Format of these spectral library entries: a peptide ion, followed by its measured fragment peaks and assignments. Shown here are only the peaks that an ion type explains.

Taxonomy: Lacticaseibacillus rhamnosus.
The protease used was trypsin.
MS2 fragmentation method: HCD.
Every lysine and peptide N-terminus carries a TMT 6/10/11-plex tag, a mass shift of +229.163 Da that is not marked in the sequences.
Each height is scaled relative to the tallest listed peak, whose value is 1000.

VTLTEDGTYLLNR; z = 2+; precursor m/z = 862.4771
```text
136.076	253 [imm Y]
175.119	379 [y1]
230.170	968 [intact tag]
272.135	199 [y2-NH3]
301.244	537 [a1]
329.239	751 [b1]
430.286	416 [b2]
543.371	213 [b3]
644.421	170 [b4]
836.464	1000 [y7]
853.467	319 [parent-H2O++]
888.487	488 [b6]
1028.548	219 [b8-H2O]
1046.557	248 [b8]
1181.587	420 [y10]
1209.620	239 [b9]
1294.667	257 [y11]
1322.700	212 [b10]
1395.708	744 [y12]
```
Probability: 0.99

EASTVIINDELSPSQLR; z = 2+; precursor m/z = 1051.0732
```text
175.119	327 [y1]
230.170	642 [intact tag]
359.213	711 [b1]
430.251	375 [b2]
517.280	390 [b3]
600.347	390 [y5]
618.326	317 [b4]
687.379	315 [y6]
717.395	1000 [b5]
830.481	930 [b6]
929.507	680 [y8]
943.565	394 [b7]
1042.062	456 [parent-H2O++]
1158.573	326 [y10]
1172.641	467 [b9]
1271.664	486 [y11]
1384.739	476 [y12]
1483.803	297 [y13]
1584.854	262 [y14]
1671.886	554 [y15]
1742.922	239 [y16]
```
Probability: 0.99

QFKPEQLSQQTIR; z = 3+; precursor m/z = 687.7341
```text
175.119	599 [y1]
230.170	1000 [intact tag]
431.781	775 [b3++]
544.828	276 [b5++]
608.858	474 [b6++]
665.401	305 [b7++]
681.727	192 [parent-H2O+++]
682.062	421 [parent-NH3+++]
732.400	190 [y6]
772.949	183 [b9++]
773.454	221 [b9++ isotope]
836.977	201 [b10++]
837.475	283 [b10++ isotope]
973.545	216 [y8]
1199.637	502 [y10]
```
Probability: 0.99

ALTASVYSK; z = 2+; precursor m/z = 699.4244
```text
230.170	1000 [intact tag]
273.213	260 [a1]
301.207	329 [b1]
376.276	299 [y1]
414.289	396 [b2]
463.308	231 [y2]
515.340	250 [b3]
586.373	157 [b4]
626.370	259 [y3]
673.409	299 [b5]
690.421	203 [parent-H2O++]
725.441	158 [y4]
812.473	202 [y5]
883.505	164 [y6]
935.545	150 [b7]
984.557	237 [y7]
1097.648	148 [y8]
```
Probability: 0.99